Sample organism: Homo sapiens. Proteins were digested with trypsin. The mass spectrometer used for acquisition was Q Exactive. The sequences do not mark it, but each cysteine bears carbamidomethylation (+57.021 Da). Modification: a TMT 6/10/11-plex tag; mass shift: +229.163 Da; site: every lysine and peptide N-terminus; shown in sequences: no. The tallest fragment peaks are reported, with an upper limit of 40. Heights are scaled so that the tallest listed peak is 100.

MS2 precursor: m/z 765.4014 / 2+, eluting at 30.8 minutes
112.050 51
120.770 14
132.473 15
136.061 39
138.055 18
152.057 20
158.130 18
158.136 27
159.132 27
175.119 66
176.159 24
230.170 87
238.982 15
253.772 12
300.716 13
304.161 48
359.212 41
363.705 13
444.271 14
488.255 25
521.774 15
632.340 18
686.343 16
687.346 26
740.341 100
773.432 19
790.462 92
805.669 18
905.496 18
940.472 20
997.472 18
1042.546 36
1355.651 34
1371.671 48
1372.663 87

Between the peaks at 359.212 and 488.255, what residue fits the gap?
The two peaks differ by 129.043; this matches glutamate (E), residue mass 129.043.

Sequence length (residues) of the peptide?
Residues: 8.

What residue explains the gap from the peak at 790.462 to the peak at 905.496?
With a residue mass of 115.027, aspartate (D) matches the gap of 115.034.

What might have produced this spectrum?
{"EEHDKEER": "99%"}

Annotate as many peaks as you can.
740.34 -> b4, 790.46 -> y4, 230.17 -> whole tag, 175.12 -> y1, 304.16 -> y2, 359.21 -> b1, 1042.55 -> y6, 488.26 -> b2, 773.43 -> y4-NH3, 905.50 -> y5, 521.77 -> y6^2

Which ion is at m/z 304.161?
The peak at m/z 304.161 comes from y2, that is, the last 2 residues (ER), charge 1+.

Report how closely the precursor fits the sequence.
theoretical_mz=765.4016; error=-0.3 ppm.